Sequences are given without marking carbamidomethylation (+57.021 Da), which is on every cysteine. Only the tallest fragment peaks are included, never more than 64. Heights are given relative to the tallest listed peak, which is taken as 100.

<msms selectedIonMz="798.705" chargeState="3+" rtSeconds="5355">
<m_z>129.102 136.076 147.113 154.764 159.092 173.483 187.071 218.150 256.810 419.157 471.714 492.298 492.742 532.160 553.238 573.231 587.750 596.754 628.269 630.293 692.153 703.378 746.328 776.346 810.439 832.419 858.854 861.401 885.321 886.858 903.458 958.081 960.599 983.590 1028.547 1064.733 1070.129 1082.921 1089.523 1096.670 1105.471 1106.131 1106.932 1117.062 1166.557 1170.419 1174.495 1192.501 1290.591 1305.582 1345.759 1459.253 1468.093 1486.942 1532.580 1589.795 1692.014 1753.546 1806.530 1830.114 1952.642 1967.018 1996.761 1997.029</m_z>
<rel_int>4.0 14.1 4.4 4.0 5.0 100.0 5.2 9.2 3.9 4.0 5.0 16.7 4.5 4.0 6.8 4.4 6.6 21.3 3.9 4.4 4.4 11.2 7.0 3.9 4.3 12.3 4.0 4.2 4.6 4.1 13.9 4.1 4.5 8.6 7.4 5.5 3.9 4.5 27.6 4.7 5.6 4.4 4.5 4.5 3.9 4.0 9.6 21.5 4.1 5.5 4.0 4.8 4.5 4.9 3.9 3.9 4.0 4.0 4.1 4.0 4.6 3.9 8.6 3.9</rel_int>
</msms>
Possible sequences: {"YGSWRPNEDSIGEAEGWEIAK": "good"}
Intensity explained: 37%; Bond coverage: 9 of 20; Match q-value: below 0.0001; Taxon: Chlamydomonas reinhardtii; Measured neutral mass: 2393.093 Da; Residues the ladder does not order: Y1-N7, E8-D9, G12-E13, G16-I19
Assigned peaks:
mz,ion
129.10,y1-H2O
136.08,imm Y
147.11,y1
159.09,imm W
218.15,y2
553.24,b9 2+
587.75,b10-H2O 2+
596.75,b10 2+
703.38,y6
746.33,b13 2+
832.42,y7
861.40,b7
903.46,y8
1089.52,y10
1105.47,b9
1174.50,b10-H2O
1192.50,b10
1305.58,b11

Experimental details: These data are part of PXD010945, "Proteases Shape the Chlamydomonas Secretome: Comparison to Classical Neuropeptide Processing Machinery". The biological material was derived from Chlamydomonas reinhardtii. Soluble mating secretome separated by SDS-PAGE, gel slices in-gel digested with trypsin; nanoUPLC C18 reversed-phase, 3-35% acetonitrile gradient, Orbitrap Fusion DDA; Mascot search. Recorded for this sample: material: soluble secretome of mating gametes; extract: SDS-PAGE gel slice, tryptic digest. The digesting enzyme was trypsin. Instrument used: Orbitrap Fusion. Fragmentation used: HCD.